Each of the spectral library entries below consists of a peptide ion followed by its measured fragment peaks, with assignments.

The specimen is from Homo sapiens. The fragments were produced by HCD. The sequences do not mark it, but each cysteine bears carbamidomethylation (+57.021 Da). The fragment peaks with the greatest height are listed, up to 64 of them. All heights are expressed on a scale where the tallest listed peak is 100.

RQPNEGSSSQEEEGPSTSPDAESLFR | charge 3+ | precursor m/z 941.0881
129.102 22
136.075 17
147.113 11
175.119 9 y_1
183.149 10
201.123 17
211.144 10
226.119 10
226.155 16
243.145 9
260.196 17
285.166 25 b_2
346.125 9
374.208 10
398.202 11
423.260 16
467.734 8 y_8++
496.260 9 b_4
522.301 11 y_4
617.212 8
625.304 12 b_5
633.397 22
651.345 10 y_5
682.324 8 b_6
703.283 8
722.383 23 y_6
729.884 8
737.351 10
754.383 100
769.356 14 b_7
826.370 13
856.383 14 b_8
867.461 15
934.461 59 y_8
943.419 7 b_9
988.462 10
1004.519 13
1016.470 17
1021.489 38 y_9
1061.569 27
1072.474 8
1091.546 8
1122.539 18 y_10
1129.552 19
1182.506 13 b_11-H2O
1200.514 19 b_11
1209.566 9 y_11
1210.565 11 y_11 iso1
1233.601 12
1306.623 26 y_12
1307.624 29 y_12 iso1
1329.551 12 b_12
1330.553 14 b_12 iso1
1353.639 10
1363.646 27 y_13
1364.470 12
1364.630 25
1430.593 14
1458.613 17 b_13
1459.597 15
1492.659 9
1515.601 12
1516.612 15
1583.710 12
ID confidence: 0.99

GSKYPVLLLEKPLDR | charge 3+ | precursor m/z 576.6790
120.082 5
129.103 100
136.077 13 immonium Y
145.062 4 b_2
157.135 5
169.135 15 internal PV-CO
173.130 4
175.120 31 y_1
197.130 21 internal PV
199.182 6 internal LL-CO
216.136 8 internal SK
227.177 8 internal LL
237.136 4
239.097 9
240.136 11
247.146 7
255.147 15 b_3-H2O
261.126 6 internal YP
273.032 4
273.158 14 b_3
274.016 4
284.012 8
297.032 7
299.064 7
310.215 28 internal PVL
314.695 4 y_5++
355.073 38
360.195 5 internal YPV
395.306 4
400.202 5
408.229 7 a_4
418.212 21 b_4-H2O
423.300 14 internal PVLL
435.760 10 y_7++
436.220 34 b_4
454.979 4
473.281 7 internal YPVL
492.299 9 y_8++
500.287 71 y_4
515.947 4
528.661 4 y_13+++
528.993 8
536.385 6 internal PVLLL
548.845 14 y_9++
558.004 4
571.009 9
586.364 4
598.379 5 y_10++
598.875 6
628.383 34 y_5
632.347 9 b_6
646.906 100 y_11++
665.433 6 internal PVLLLE
727.419 4 b_7-H2O
728.438 44 y_12++
739.411 5 y_6-H2O
745.429 18 b_7
757.425 42 y_6
792.993 4
858.517 12 b_8
870.510 46 y_7
983.598 25 y_8
1096.680 15 y_9
1118.689 5
ID confidence: 0.99

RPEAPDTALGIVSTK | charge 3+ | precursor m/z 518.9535
129.102 13 y_1-H2O
130.086 6 y_1-NH3
143.118 8 internal LG-CO
145.097 3
147.112 10 y_1
149.045 10
157.133 4
167.055 5
171.113 7 internal LG
187.108 3 internal VS
213.086 8 internal PD
221.084 4
227.102 4 internal PE
230.150 4 y_2-H2O
239.094 3
244.075 3
248.160 14 y_2
254.160 12 b_2
270.144 3
270.180 4 internal GIV
281.050 22
282.144 5
283.029 3
284.196 3 internal LGI
296.123 13 internal PDT-H2O
298.139 3 internal PEA
299.061 60
314.134 4 internal PDT
317.182 4 y_3-H2O
335.192 38 y_3
341.016 3
341.181 4
344.975 12
359.027 7
361.183 3
375.181 10 b_7-H2O++
383.201 11 b_3
384.186 11 b_7++
396.703 14
410.700 8 b_8-H2O++
415.037 9
416.249 4 y_4-H2O
419.707 5 b_8++
426.244 6 a_4
434.260 28 y_4
440.247 4
454.240 37 b_4
466.239 3
547.344 15 y_5
568.329 4
586.354 3 y_6-H2O
604.365 100 y_6
666.319 35 b_6
717.448 28 y_7
723.344 5
749.355 34 b_7-H2O
767.367 21 b_7
788.487 4 y_8
792.397 4
794.373 5
810.408 11 a_8
820.393 10 b_8-H2O
838.403 47 b_8
1008.514 4 b_10
ID confidence: 0.99

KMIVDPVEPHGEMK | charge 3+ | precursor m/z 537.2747
129.103 87 y_1-H2O
130.087 10 y_1-NH3
147.113 13 y_1
149.045 5
169.134 19 internal PV-CO
185.165 14 internal IV-CO
197.129 14 internal PV
213.160 8 internal IV
215.122 9
217.138 24 internal MI-CO
225.106 5
235.119 8 internal PH
243.117 8 b_2-NH3
245.133 21 internal MI
260.143 13 b_2
278.154 51 y_2
281.052 19
299.062 53
301.060 7
312.156 4 internal VDP
326.172 19 internal PVE
328.187 9 internal IVD
349.669 17 y_6++
355.218 7 b_3-H2O
359.030 5
373.229 9 b_3
374.905 5
405.185 5 y_7-H2O++
415.038 10
416.038 10
421.185 10 internal EPHG
441.199 8 internal DPVE
452.881 18
459.228 9 internal MIVD
464.219 27 y_4
472.297 12 b_4
503.108 5
504.110 10
512.252 29 y_9++
532.214 5
541.323 4
552.219 6
569.312 20 b_5-H2O
571.303 5
587.324 85 b_5
601.277 18 y_5
611.262 6
653.349 4
667.345 8 b_6-NH3
680.320 8 y_6-H2O
684.376 23 b_6
698.330 100 y_6
741.862 5
746.350 8
783.445 28 b_7
809.362 20 y_7-H2O
827.373 32 y_7
830.413 6
860.418 4
912.489 28 b_8
926.451 9 y_8
1023.496 28 y_9
1138.526 12 y_10
1237.597 7 y_11
ID confidence: 0.99